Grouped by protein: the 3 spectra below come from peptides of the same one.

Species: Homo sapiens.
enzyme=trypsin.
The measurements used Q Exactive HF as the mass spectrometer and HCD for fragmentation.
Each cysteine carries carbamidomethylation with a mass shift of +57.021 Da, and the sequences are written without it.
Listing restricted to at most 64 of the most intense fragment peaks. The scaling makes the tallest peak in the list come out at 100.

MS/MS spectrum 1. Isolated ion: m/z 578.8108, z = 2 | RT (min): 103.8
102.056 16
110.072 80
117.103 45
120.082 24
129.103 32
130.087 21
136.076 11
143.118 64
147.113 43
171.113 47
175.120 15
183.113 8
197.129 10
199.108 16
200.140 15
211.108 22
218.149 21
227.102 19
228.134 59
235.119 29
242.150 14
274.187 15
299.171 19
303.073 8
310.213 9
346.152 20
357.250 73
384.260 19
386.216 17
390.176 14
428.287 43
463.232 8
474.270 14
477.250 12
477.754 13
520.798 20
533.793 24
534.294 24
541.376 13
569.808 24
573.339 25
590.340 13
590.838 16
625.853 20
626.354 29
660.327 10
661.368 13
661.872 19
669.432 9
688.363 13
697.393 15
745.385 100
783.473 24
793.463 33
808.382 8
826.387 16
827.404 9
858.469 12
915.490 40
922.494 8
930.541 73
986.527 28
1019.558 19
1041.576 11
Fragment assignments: {"y1": 147.113, "y2": 218.149, "y7": 793.463, "y9": 1019.558, "b2": 235.119, "b7": 826.387, "y1-H2O": 129.103, "y1-NH3": 130.087, "y2-H2O": 200.140, "y4-H2O": 384.260, "b3-H2O": 346.152, "b7-H2O": 808.382, "parent-H2O^2": 569.808, "internal PFFA": 463.232, "immonium E": 102.056, "immonium H": 110.072, "immonium F": 120.082}
Call: HPEPFFALAK [0.99]
Probably mixed in: VQFNQIAPLK [z=2] - b2 228.134, y3 357.250, y4 428.287, y5 541.376, y6 669.432, y7 783.473, y8 930.541

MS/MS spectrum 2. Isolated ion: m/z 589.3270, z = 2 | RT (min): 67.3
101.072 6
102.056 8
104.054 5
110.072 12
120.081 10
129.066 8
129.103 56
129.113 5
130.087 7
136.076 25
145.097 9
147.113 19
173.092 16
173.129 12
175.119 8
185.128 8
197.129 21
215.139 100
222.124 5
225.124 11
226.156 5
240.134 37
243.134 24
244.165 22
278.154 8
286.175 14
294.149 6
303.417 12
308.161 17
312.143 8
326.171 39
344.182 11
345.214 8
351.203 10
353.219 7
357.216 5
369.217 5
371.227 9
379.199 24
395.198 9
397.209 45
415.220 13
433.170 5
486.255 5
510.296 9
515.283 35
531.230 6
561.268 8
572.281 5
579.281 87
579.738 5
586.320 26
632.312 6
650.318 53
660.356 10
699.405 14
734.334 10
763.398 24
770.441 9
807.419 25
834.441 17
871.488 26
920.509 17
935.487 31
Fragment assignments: {"y1": 147.113, "y2": 244.165, "y3": 345.214, "y6": 660.356, "y7": 807.419, "y8": 920.509, "b3": 371.227, "y1-H2O": 129.103, "y1-NH3": 130.087, "y2-H2O": 226.156, "b2-H2O": 240.134, "b3-H2O": 353.219, "a1": 102.056, "immonium F": 120.081}
Call: EKIFSEVTPK [0.99]
Probably mixed in: EITALAPSTM(+15.99)K [z=2] - b2 243.134, y2 294.149, b3 344.182, y3 395.198, b4 415.220, y5 579.281, y6 650.318, y7 763.398, y8 834.441, y9 935.487

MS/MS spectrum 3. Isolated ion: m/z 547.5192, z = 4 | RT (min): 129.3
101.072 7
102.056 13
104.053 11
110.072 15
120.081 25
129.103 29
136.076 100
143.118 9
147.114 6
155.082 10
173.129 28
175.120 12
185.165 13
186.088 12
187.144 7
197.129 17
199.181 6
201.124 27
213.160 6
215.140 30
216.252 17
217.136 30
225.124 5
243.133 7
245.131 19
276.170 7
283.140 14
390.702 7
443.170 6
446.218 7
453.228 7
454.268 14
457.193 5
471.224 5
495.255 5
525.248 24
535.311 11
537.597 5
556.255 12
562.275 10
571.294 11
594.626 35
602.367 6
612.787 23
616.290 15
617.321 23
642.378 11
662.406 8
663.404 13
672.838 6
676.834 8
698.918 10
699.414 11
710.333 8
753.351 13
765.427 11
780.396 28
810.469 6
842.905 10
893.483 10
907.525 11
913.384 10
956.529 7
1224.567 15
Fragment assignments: {"y1": 175.120, "y3": 453.228, "y4": 616.290, "y5": 753.351, "y6": 913.384, "y6^2": 457.193, "y9": 1224.567, "y9^2": 612.787, "y10^2": 676.834, "y13^2": 842.905, "y13^3": 562.275, "y14^3": 594.626, "y14^4": 446.218, "b2": 243.133, "b2-H2O": 225.124, "a1": 102.056, "a2": 215.140, "internal PG": 155.082, "internal GQ": 186.088, "internal FK": 276.170, "internal PGQ": 283.140, "immonium Q": 101.072, "immonium M": 104.053, "immonium H": 110.072, "immonium F": 120.081, "immonium Y": 136.076}
Call: ELYPGQFKPTICHYFMR [0.99]

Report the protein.
NAD-dependent protein deacetylase sirtuin-2 (SIRT2, Q8IXJ6).

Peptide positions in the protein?
HPEPFFALAK (127-136), ELYPGQFKPTICHYFMR (137-153), EKIFSEVTPK (211-220).

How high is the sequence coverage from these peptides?
Coverage: 37 of 389 residues, 10%.